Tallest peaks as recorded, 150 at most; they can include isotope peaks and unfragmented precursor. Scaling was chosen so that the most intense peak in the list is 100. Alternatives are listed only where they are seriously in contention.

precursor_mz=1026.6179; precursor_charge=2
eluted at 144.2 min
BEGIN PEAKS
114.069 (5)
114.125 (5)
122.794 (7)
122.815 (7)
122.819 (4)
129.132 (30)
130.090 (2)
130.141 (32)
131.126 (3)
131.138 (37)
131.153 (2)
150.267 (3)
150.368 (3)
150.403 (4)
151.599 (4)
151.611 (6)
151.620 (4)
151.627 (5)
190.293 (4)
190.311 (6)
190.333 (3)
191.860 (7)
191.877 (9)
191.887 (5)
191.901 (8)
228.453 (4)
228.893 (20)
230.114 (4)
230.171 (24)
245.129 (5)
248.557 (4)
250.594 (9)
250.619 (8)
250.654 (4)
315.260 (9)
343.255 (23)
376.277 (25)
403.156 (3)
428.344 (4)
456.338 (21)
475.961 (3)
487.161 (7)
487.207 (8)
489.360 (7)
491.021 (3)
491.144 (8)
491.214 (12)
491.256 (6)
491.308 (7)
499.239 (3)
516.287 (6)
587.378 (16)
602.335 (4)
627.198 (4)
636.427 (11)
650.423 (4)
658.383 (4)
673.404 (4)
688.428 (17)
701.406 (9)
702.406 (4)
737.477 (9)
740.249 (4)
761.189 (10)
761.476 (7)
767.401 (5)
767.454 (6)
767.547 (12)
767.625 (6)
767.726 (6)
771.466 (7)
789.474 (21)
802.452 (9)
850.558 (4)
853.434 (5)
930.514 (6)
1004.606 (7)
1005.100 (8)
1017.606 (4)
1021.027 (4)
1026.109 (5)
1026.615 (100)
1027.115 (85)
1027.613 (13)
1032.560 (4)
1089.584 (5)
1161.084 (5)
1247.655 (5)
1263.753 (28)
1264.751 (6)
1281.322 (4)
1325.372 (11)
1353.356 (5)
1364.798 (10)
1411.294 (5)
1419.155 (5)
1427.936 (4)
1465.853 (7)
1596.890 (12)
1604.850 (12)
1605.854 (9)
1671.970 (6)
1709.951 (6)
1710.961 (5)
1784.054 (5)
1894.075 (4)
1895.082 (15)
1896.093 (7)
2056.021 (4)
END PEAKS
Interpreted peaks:
mz,ion
376.28,y1+
489.36,y2+
636.43,y3+
737.48,y4+
850.56,y5+
1263.75,y9+
1364.80,y10+
1465.85,y11+
1596.89,y12+
343.26,b1+
456.34,b2+
587.38,b3+
688.43,b4+
789.47,b5+
771.47,b5-H2O+
315.26,a1+
428.34,a2+
761.48,a5+
1017.61,precursor-H2O++
1026.62,precursor++
230.17,tag ion
129.13,reporter ion
130.14,reporter ion
131.14,reporter ion
1027.12,precursor++ iso1
1027.61,precursor++ iso2
1264.75,y9+ iso1
Interpretation: [+229.1629]-LIMTTPTTNLTFIK[+229.1629] (prob. 99%)
Molecular formula: C89[13C]8H164N18[15N]2O25S; Intensity explained: 54%; Backbone bonds with an ion: 10 of 13; Neutral mass: 2051.221 Da
Probable second peptide in the scan: [+229.1629]-DLSGVTQTQISLPFISAGPNGPLHLER, 3+, precursor 1026.23. Ions: b4+ 602.34, b5+ 701.41, b6+ 802.45, b7+ 930.51, y9+ 1032.56, y10+ 1089.58, y12+ 1247.66, y15+ 1604.85

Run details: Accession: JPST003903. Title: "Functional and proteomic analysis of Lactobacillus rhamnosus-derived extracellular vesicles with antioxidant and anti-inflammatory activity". The biological source of the sample is Lacticaseibacillus rhamnosus. Conditions of this sample: strain: BS-Pro-8 (KCTC 15876BP); material: bacterial vesicles (extracellular vesicles and cell-derived vesicles, pooled); method: TMT 6-plex, nano-LC C18, Orbitrap Exploris 480; tmt channels: extracellular vesicles and cell-derived vesicles. Protease used: trypsin. Fragmentation technique: HCD.